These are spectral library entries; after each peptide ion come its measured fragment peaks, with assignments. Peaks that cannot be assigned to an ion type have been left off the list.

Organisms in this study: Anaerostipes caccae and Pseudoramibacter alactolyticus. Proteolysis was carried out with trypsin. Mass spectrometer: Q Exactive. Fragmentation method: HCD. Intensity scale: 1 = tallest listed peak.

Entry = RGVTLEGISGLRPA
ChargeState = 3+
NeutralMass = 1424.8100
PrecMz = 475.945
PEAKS
102.055 = 0.21 [imm(E)]
112.087 = 0.05 [imm(R-NH3)]
117.066 = 0.03 [SG-CO internal]
143.118 = 0.17 [GI-CO internal]
145.061 = 0.03 [SG internal]
171.112 = 0.04 [GI internal]
187.108 = 0.14 [y2]
258.145 = 0.04 [GVT internal]
326.182 = 0.05 [y3-NH3]
327.214 = 0.05 [GLR internal]
328.689 = 0.05 [b6++]
343.208 = 0.08 [y3]
386.249 = 0.03 [a4]
396.237 = 0.07 [b4-H2O]
397.218 = 0.05 [b4-NH3]
414.245 = 0.31 [b4]
456.293 = 0.14 [y4]
499.336 = 0.10 [a5]
513.315 = 0.38 [y5]
527.330 = 0.27 [b5]
600.346 = 1.00 [y6]
628.378 = 0.08 [a6]
656.372 = 0.21 [b6]
685.399 = 0.13 [a7]
695.379 = 0.03 [b7-H2O]
713.393 = 0.89 [b7]
770.451 = 0.14 [y8]
798.481 = 0.11 [a8]
826.479 = 0.06 [b8]
END
Reliability: high, 99%

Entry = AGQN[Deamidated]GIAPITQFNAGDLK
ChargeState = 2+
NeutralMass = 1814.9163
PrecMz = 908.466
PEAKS
129.065 = 0.04 [b2]
129.102 = 0.04 [y1-H2O]
211.143 = 0.06 [PI internal]
244.093 = 0.07 [QN[Deamidated] internal]
257.124 = 0.08 [b3]
260.197 = 0.06 [y2]
286.139 = 0.07 [N[Deamidated]GI internal]
357.176 = 0.10 [N[Deamidated]GIA internal]
412.146 = 0.05 [b5-NH3]
429.170 = 0.05 [b5]
525.233 = 0.10 [b6-NH3]
585.300 = 0.05 [a7]
595.284 = 0.06 [b7-H2O]
613.291 = 0.05 [b7]
617.331 = 0.11 [y6]
764.392 = 0.12 [y7]
993.497 = 0.23 [y9]
1203.637 = 1.00 [y11]
1274.669 = 0.47 [y12]
1559.787 = 0.07 [y15]
END
Reliability: fairly high, 95%